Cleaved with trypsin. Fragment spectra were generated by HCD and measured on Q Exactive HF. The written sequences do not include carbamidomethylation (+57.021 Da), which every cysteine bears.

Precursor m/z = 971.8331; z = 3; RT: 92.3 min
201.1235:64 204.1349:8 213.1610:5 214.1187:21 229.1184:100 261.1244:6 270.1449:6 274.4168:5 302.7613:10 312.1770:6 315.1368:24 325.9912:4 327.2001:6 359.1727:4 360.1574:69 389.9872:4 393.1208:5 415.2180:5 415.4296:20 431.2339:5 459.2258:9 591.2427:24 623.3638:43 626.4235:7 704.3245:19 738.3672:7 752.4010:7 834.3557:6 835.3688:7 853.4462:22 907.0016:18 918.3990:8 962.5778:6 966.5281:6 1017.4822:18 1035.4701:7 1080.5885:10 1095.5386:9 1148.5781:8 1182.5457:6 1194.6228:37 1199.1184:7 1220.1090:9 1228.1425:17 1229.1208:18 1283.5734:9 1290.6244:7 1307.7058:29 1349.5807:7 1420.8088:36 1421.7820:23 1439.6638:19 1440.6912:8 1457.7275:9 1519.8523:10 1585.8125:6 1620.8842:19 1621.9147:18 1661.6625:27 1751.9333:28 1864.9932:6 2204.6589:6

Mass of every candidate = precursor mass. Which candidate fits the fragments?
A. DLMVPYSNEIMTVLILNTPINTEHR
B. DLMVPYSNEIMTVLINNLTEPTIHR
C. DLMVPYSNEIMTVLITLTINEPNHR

B fits best.

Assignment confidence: confident
Assigned peaks: 201.1235 -> a2; 213.1610 -> internal VL; 229.1184 -> b2; 261.1244 -> internal PY; 312.1770 -> y2; 360.1574 -> b3; 431.2339 -> a4; 459.2258 -> b4; 591.2427 -> internal PYSNE; 623.3638 -> y5; 704.3245 -> internal PYSNEI; 752.4010 -> y6; 853.4462 -> y7; 966.5281 -> y8; 1080.5885 -> y9; 1194.6228 -> y10; 1228.1425 -> y21++; 1307.7058 -> y11; 1420.8088 -> y12; 1519.8523 -> y13; 1620.8842 -> y14; 1751.9333 -> y15